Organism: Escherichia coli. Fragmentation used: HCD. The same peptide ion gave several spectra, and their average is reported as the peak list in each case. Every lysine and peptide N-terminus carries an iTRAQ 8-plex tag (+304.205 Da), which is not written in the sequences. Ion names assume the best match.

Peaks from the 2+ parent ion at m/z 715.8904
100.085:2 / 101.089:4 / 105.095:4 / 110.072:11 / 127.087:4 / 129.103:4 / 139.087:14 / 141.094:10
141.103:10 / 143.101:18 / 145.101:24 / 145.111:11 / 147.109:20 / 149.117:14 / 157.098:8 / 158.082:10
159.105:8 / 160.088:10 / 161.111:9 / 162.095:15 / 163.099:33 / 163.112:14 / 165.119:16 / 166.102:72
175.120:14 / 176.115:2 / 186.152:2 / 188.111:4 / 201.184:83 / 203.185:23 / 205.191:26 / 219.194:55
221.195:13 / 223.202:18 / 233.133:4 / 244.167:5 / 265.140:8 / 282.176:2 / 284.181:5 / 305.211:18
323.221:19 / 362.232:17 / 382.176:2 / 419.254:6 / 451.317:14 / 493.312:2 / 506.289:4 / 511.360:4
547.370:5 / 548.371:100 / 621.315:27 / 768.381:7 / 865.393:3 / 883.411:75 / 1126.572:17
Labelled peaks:
305.211,whole tag
362.232,b1
419.254,b2
451.317,y1
506.289,b3
548.371,y2
621.315,b4
768.381,b5
865.393,b6-H2O
883.411,b6
Assignment: GGSDFDPK, probability 99%
Modified residues: only the fixed ones
Elemental formula: C49[13C]14H99N15[15N]2O20
Calculated mass: 1429.7663 Da
Intensity explained: 29%
Species: Escherichia coli
Order taken from the database: none